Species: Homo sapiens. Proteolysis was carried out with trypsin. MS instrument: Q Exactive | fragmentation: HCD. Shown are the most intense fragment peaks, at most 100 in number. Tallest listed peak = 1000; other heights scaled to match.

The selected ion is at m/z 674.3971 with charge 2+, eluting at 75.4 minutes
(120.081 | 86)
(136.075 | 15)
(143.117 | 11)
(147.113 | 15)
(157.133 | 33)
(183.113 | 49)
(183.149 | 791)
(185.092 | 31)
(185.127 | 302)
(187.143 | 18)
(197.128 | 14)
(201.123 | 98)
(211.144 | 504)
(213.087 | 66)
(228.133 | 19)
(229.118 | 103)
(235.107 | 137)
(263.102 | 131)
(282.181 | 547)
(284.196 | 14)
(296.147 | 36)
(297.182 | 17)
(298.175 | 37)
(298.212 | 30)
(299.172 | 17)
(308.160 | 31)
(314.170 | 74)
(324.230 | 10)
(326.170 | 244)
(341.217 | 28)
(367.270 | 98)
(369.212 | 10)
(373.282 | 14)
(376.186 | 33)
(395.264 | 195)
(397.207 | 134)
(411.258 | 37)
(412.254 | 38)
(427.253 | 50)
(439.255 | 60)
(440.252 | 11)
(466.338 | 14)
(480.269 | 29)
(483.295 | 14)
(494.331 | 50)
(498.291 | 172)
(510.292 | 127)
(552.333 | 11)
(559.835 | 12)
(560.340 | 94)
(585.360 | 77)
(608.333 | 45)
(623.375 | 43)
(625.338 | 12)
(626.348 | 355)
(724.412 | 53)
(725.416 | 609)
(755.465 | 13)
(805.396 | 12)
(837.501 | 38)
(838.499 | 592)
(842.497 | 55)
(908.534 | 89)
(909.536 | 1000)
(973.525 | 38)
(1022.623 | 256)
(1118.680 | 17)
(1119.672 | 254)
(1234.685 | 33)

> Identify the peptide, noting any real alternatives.
1. IDPLALVQAIER[Label:13C(6)15N(4)] (99%)

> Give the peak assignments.
| m/z | ion |
|---|---|
| 183.149 | internal-PL-CO |
| 185.092 | internal-DP-CO |
| 185.127 | y1 |
| 201.123 | a2 |
| 211.144 | internal-PL |
| 213.087 | internal-DP |
| 228.133 | internal-VQ |
| 229.118 | b2 |
| 282.181 | internal-PLA |
| 284.196 | internal-ALV |
| 298.175 | a3 |
| 298.212 | internal-LAL |
| 299.172 | internal-VQA |
| 308.160 | b3-H2O |
| 314.170 | y2 |
| 326.170 | b3 |
| 341.217 | internal-LVQ |
| 395.264 | internal-PLAL |
| 397.207 | internal-DPLA |
| 411.258 | a4 |
| 412.254 | internal-ALVQ |
| 427.253 | y3 |
| 439.255 | b4 |
| 494.331 | internal-PLALV |
| 498.291 | y4 |
| 510.292 | b5 |
| 560.340 | y10(2+) |
| 608.333 | y5-H2O |
| 623.375 | b6 |
| 626.348 | y5 |
| 725.416 | y6 |
| 838.499 | y7 |
| 909.536 | y8 |
| 1022.623 | y9 |
| 1119.672 | y10 |

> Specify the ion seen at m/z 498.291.
Ion y4 is the peak at m/z 498.291: the last 4 residues (AIER), charge 1+.

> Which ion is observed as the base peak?
m/z 909.536 is due to y8, that is, the last 8 residues (ALVQAIER), charge 1+.

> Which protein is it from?
E3 ubiquitin-protein ligase TRIP12 (TRIP12, Q14669), residues 1289 to 1300.